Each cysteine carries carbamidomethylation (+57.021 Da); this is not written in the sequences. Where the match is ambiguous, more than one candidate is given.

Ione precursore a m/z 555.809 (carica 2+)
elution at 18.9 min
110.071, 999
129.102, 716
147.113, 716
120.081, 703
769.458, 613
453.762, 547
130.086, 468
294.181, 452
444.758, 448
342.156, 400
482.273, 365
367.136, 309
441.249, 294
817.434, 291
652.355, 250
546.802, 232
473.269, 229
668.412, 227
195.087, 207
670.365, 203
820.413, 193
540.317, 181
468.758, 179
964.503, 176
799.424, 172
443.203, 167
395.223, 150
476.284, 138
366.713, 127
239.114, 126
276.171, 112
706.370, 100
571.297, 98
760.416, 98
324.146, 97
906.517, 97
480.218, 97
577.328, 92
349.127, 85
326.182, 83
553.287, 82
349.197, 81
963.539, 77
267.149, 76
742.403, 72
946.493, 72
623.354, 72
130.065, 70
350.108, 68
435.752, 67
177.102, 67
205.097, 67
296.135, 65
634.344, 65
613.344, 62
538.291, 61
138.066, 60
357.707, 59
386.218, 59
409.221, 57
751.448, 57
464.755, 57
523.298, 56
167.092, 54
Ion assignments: y1 +K at 147.113, y2 +F at 294.181, y3 +F at 441.249, y4 +V at 540.317, y5 +K at 668.412, y6 +T at 769.458, y7 +H at 906.517, y7(2+) at 453.762, y8 +G at 963.539, y8(2+) at 482.273, b2 +FG at 205.097, b3 +H at 342.156, b4 +T at 443.203, b5 +K at 571.297, b6 +V at 670.365, b7 +F at 817.434, b7(2+) at 409.221, b8 +F at 964.503, y1-H2O at 129.102, y1-NH3 at 130.086, y2-H2O at 276.171, y6-H2O at 751.448, y7-H2O(2+) at 444.758, y8-H2O(2+) at 473.269, b3-H2O at 324.146, b5-H2O at 553.287, b6-H2O at 652.355, b7-H2O at 799.424, b8-H2O at 946.493, a2 at 177.102, parent-H2O(2+) at 546.802, GH-CO internal at 167.092, GH internal at 195.087, HT internal at 239.114, GHT internal at 296.135, TKVF internal at 476.284, immonium H at 110.071, immonium F at 120.081
Sequence: FGHTKVFFK
How sure: high, 99%
Elemental formula: C56H79N13O11; Explained intensity: 81%; Backbone bonds with an ion: 8 of 8; Measured neutral mass: 1109.603 Da; Residues whose order the peaks leave open: none

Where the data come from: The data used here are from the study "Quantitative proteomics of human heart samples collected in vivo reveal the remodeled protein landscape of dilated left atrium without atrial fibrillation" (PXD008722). The sample material stems from Homo sapiens. Sample conditions: material: right atrium biopsy; clinical group: mitral valve regurgitation; fraction: 6. Digestion protease: trypsin. Spectra from Q Exactive, fragmentation method HCD.